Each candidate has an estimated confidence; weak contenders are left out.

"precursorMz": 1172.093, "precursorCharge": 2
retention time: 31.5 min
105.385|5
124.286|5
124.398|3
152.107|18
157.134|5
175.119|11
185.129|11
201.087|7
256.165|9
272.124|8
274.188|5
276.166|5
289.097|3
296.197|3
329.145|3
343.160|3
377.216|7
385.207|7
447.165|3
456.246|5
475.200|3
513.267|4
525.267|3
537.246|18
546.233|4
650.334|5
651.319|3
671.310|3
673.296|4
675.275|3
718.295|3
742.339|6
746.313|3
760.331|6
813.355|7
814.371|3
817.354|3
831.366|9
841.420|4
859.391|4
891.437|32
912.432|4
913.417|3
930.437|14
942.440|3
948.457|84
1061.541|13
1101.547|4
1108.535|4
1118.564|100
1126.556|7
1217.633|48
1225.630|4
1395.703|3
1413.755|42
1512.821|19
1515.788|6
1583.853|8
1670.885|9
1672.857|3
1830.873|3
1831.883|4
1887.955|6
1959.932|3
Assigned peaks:
y1 +R	175.119
y2 +T	276.166
y3 +T	377.216
y4 +C(cam)	537.246
y5 +I	650.334
y8 +PGS	891.437
y9 +G	948.457
y10 +I	1061.541
y11 +G	1118.564
y12 +V	1217.633
y13 +K(cr)	1413.755
y14 +V	1512.821
y15 +A	1583.853
y16 +S	1670.885
y18 +GC(cam)	1887.955
b2 +AL	185.129
b3 +A	256.165
b4 +E	385.207
b5 +A	456.246
b6 +G	513.267
b7 +C(cam)	673.296
b8 +S	760.331
b9 +A	831.366
b10 +V	930.437
b11 +K(cr)	1126.556
b12 +V	1225.630
b9-H2O	813.355
b10-H2O	912.432
a2	157.134
int(AE)	201.087
int(AEA)	272.124
int(AGC(cam))	289.097
int(VK(cr))	296.197
int(AEAG)	329.145
Match: ALAEAGC(cam)SAVK(cr)VGIGPGSIC(cam)TTR (prob. 0.99)
Calculated mass: 2342.1723 Da | Cleavages seen: 19 of 22 | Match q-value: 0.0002 | Organism: Escherichia coli | Precursor neutral mass: 2342.171 Da | Order taken from the database: A1-L2, P16-S18

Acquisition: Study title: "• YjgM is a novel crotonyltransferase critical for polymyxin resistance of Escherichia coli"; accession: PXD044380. Derived from Escherichia coli. Conditions of this sample: material: whole-cell protein; genotype: wild type; extract: crotonyl-lysine peptide enrichment. Cleavage enzyme: trypsin. Acquired on Q Exactive with HCD.